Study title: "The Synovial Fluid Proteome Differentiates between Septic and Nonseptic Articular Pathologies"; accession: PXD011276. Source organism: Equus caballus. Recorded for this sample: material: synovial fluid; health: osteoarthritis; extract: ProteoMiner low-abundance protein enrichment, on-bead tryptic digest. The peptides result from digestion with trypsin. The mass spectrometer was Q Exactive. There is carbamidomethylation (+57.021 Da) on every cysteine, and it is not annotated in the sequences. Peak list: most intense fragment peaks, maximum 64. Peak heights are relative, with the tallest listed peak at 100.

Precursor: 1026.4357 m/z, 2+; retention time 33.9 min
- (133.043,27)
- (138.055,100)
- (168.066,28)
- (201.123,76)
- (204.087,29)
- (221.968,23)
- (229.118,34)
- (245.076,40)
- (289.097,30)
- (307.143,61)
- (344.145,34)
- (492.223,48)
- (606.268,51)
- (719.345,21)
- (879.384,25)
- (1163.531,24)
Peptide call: DIDECQQGNLCINGQCK
Chance of being right: 0.99
Also possible: none close
Precursor error: +3.0 ppm | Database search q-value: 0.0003 | Protein match: Latent-transforming growth factor beta-binding protein 1 (LTBP1, F6W6E8) | Residues: 1075-1091 | Order not shown by the fragments: D1-I2, E4-Q7, G8-L10, G14-Q15, C16-K17
Ion assignments:
201.12,a2
307.14,y2
606.27,y5
492.22,y4
245.08,int. DE
344.15,b3
229.12,b2
289.10,int. CQ
133.04,C(cam) immonium
879.38,y7
1163.53,y10
719.35,y6